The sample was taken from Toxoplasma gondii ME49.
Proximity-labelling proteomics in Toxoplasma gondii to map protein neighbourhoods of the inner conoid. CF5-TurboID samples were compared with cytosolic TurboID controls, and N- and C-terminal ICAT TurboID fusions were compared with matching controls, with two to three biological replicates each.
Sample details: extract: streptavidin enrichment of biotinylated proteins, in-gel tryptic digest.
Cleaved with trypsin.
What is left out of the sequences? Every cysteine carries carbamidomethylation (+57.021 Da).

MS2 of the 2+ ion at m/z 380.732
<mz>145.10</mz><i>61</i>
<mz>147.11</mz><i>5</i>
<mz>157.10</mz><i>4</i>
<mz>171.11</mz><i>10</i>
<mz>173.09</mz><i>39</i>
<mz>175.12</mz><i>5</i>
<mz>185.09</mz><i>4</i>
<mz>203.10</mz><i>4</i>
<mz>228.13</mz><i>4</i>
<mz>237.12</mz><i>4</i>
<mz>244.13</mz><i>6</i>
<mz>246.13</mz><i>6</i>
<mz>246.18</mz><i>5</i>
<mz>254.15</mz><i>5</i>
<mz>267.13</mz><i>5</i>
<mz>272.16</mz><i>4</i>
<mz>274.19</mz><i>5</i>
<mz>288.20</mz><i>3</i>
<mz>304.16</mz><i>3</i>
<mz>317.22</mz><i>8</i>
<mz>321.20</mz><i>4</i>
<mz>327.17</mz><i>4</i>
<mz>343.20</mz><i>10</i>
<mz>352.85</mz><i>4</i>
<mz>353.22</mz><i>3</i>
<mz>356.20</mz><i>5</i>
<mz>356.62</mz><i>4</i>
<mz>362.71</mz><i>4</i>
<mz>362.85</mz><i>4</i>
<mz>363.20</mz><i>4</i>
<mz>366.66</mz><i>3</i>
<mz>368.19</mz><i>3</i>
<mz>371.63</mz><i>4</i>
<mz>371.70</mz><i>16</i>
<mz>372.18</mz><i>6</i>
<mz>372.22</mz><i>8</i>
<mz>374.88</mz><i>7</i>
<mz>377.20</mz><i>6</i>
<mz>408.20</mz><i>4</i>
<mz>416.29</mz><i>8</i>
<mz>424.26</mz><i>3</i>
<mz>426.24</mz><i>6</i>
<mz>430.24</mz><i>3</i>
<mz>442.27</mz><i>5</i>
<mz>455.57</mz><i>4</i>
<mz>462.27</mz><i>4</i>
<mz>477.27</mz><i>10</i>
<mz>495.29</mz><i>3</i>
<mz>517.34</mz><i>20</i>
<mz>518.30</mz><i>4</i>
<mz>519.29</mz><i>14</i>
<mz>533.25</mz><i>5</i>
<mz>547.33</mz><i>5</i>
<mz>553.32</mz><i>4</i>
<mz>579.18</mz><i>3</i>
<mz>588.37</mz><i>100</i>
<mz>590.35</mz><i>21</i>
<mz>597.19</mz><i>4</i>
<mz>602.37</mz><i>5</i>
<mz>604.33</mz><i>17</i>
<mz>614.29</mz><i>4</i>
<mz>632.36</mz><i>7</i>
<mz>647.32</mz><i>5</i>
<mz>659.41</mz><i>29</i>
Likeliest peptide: TAATVAVK, 0.99
Chemical formula: C33H61N9O11
Theoretical neutral mass: 759.4491 Da
Bonds covered: 7 of 7
From protein: Uncharacterized protein (TGME49_209500, S8GKG9)
Location: 1763-1770
Species: Toxoplasma gondii
Neutral mass: 759.449 Da
Order not fixed by the main ion series: none
Identified fragments: y6 (588.37); a2 (145.10); b2 (173.09); y7 (659.41); y5 (517.34); int. AATV (343.20); int. VA (171.11); prec-NH3++ (372.22); y4 (416.29); y3 (317.22); b3 (244.13); int. ATV-H2O (254.15); y1 (147.11); y2 (246.18); int. ATV (272.16); y7-H2O++ (321.20); b4-H2O (327.17)